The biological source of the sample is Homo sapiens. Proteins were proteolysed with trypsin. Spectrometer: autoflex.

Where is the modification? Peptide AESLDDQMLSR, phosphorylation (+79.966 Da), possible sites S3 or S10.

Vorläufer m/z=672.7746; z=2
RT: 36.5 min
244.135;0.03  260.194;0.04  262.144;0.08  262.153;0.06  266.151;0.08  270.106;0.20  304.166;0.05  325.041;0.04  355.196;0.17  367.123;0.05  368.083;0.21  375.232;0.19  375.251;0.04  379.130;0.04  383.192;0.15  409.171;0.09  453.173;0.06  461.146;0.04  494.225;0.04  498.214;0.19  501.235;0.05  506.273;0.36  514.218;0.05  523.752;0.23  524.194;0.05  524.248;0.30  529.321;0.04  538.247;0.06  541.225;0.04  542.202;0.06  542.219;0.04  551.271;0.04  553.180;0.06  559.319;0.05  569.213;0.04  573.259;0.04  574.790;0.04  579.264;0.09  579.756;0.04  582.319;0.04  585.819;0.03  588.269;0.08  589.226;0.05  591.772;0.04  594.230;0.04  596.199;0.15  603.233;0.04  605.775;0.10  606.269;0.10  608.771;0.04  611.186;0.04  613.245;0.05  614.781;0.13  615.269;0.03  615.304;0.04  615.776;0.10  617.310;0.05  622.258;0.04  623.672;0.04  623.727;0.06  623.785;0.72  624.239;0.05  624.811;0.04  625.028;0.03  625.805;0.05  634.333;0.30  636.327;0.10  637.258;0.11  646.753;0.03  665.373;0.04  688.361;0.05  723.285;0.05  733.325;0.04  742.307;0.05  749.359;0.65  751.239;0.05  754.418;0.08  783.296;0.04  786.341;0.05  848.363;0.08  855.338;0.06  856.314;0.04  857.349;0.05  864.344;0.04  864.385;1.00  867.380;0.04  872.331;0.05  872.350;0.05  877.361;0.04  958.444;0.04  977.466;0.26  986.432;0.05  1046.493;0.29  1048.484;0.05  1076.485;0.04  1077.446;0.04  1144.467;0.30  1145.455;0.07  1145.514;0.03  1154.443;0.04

Evidence: y4 at 506.273, y6 at 749.359 and y7 at 864.385. Fits S3. Does not fit S10. Answer: S3 (AES[+79.9663]LDDQMLSR).

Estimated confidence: 99%
What each peak is: {"y2": 262.153, "y3": 375.232, "y4": 506.273, "y5": 634.333, "y6": 749.359, "y7": 864.385, "y8": 977.466, "y9": 1144.467, "y10(2+)": 637.258, "b3": 368.083, "b5": 596.199, "y5-NH3": 617.310, "y9-H3PO4": 1046.493, "y9-H3PO4(2+)": 523.752, "y10-H3PO4(2+)": 588.269, "b3-H3PO4": 270.106, "b4-H3PO4": 383.192, "b5-H3PO4": 498.214, "b6-H3PO4": 613.245, "b8-H3PO4": 872.350, "prec-H3PO4(2+)": 623.785}